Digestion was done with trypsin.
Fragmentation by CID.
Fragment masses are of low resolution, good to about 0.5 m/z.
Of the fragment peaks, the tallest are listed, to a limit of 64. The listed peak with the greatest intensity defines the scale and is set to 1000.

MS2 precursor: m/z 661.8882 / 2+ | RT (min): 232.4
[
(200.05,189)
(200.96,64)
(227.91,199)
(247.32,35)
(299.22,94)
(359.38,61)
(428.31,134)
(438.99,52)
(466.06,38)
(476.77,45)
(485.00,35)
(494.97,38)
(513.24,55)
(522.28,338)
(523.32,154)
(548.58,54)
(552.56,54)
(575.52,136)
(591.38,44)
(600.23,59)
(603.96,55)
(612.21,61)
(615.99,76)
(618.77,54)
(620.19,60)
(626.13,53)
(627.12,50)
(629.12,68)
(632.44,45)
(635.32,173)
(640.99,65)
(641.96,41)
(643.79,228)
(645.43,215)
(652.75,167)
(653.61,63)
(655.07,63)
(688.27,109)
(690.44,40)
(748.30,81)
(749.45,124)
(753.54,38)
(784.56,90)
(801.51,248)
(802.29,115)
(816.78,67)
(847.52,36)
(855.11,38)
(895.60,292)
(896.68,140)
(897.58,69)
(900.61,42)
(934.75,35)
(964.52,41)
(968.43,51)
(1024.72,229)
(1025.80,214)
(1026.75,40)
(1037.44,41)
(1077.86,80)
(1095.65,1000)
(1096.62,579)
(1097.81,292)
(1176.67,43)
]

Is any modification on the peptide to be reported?
No modification to report.

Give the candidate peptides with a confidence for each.
NIAEFIIYIVK
Posterior probability: 99%

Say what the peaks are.
a2: 200.05
b3: 299.22
y3: 359.38
b4: 428.31
y4: 522.28
y4 isotope: 523.32
y9++: 548.58
b5: 575.52
y5: 635.32
prec-H2O++: 652.75
b6: 688.27
y6: 748.30
b7-NH3: 784.56
b7: 801.51
y7: 895.60
y7 isotope: 896.68
b8: 964.52
y8: 1024.72
b9 or y9-H2O: 1077.86
y9: 1095.65
y9 isotope: 1096.62
b10: 1176.67

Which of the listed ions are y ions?
y3, y4, y5, y6, y7, y8 and y9.

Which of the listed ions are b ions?
b3, b4, b5, b6, b7, b8 and b10.

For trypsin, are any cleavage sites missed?
Zero.

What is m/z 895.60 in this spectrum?
The peak at m/z 895.60 is y7: the last 7 residues (FIIYIVK), charge 1+.